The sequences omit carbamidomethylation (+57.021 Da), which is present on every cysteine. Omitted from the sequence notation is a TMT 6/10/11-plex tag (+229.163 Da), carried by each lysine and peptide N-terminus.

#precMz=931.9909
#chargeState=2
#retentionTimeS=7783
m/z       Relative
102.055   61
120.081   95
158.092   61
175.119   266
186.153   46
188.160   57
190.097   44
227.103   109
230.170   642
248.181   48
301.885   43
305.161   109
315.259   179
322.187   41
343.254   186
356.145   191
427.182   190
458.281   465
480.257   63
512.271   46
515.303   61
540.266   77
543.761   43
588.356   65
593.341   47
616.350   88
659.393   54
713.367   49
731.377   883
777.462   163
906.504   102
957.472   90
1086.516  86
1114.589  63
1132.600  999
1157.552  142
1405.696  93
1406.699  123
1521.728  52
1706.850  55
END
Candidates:
1) LN[Deamidated]GTDPEEAILSAFR [secure]
Modifications: deamidation on N2; Chemical formula: C79[13C]4H132N19[15N]O28; Theoretical neutral mass: 1861.9624 Da; Precursor mass error: +2.6 ppm; Explained intensity: 92%; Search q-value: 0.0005; Source protein: Myosin regulatory light chain 2, atrial isoform (Myl7, Q9QVP4)
Fragment ions: 102.055 [immonium E], 120.081 [immonium F], 158.092 [y1-NH3], 175.119 [y1], 227.103 [internal-PE], 230.170 [cleaved tag], 305.161 [y2-NH3], 315.259 [a1], 322.187 [y2], 343.254 [b1], 356.145 [internal-PEE], 427.182 [internal-PEEA], 458.281 [b2], 480.257 [y4], 515.303 [b3], 540.266 [internal-PEEAI], 588.356 [a4], 593.341 [y5], 616.350 [b4], 713.367 [b5-H2O], 731.377 [b5], 777.462 [y7], 906.504 [y8], 957.472 [b7], 1086.516 [b8], 1114.589 [y10-H2O], 1132.600 [y10], 1157.552 [b9], 1405.696 [y13], 1406.699 [y13 isotope]

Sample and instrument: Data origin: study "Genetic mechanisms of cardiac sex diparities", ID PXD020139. In terms of species, the sample is from Mus musculus. Conditions of this sample: material: heart; mixed conditions: sexes and strains or genotypes in one TMT set; fraction: 3. Digest: trypsin. Acquisition: HCD on Q Exactive HF.